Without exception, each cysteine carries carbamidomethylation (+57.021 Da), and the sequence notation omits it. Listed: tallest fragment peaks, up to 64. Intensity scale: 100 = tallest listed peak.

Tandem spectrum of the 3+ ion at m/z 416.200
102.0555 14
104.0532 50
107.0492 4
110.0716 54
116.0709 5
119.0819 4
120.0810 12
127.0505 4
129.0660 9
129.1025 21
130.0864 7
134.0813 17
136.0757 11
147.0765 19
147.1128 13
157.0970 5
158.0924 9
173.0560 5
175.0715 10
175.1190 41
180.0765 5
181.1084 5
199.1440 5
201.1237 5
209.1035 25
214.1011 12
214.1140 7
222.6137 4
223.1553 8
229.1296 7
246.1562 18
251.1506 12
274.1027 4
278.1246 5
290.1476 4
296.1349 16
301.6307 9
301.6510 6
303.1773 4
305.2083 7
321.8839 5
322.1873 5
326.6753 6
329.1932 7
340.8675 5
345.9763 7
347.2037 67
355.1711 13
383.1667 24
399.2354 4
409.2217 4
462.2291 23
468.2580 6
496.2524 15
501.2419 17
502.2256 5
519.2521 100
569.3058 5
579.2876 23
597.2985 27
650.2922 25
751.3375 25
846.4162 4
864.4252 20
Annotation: 175.1190 is y1 | 246.1562 is y2 | 347.2037 is y3 | 462.2291 is y4 | 519.2521 is y5 | 650.2922 is y6 | 751.3375 is y7 | 864.4252 is y8 | 501.2419 is y9²⁺ | 175.0715 is b2 | 383.1667 is b4 | 496.2524 is b5 | 597.2985 is b6 | 158.0924 is y1-NH3 | 229.1296 is y2-NH3 | 329.1932 is y3-H2O | 222.6137 is y4-H2O²⁺ | 502.2256 is y5-NH3 | 846.4162 is y8-H2O | 579.2876 is b6-H2O | 290.1476 is b6-H2O²⁺ | 147.0765 is a2 | 355.1711 is a4 | 468.2580 is a5 | 569.3058 is a6 | 173.0560 is int. GD | 181.1084 is int. AH-CO | 209.1035 is int. AH | 223.1553 is int. HL-CO | 251.1506 is int. HL | 274.1027 is int. GDT | 278.1246 is int. SAH-H2O | 296.1349 is int. SAH | 322.1873 is int. AHL | 409.2217 is int. SAHL | 104.0532 is immonium M | 110.0716 is immonium H
Peptide call: SSAHLTMGDTAR
Match probability: 99%
Mods: none | Chemical formula: C49H83N17O19S | Calculated monoisotopic mass: 1245.5772 Da | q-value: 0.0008 | Source protein: Adipocyte enhancer-binding protein 1 isoform X1 (aebp1.S, A0A1L8GRV7) | Position in protein: 879-890 | Species: Xenopus laevis | Observed mass: 1245.578 Da

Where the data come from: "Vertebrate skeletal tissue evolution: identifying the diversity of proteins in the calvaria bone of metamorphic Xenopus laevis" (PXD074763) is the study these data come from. This one is from Xenopus laevis. Recorded for this sample: material: calvaria bone (frontoparietal); time: stage NF60 (metamorphic tadpole). The digestion used trypsin. The fragmentation method was HCD, and the measurements were made on Q Exactive HF-X.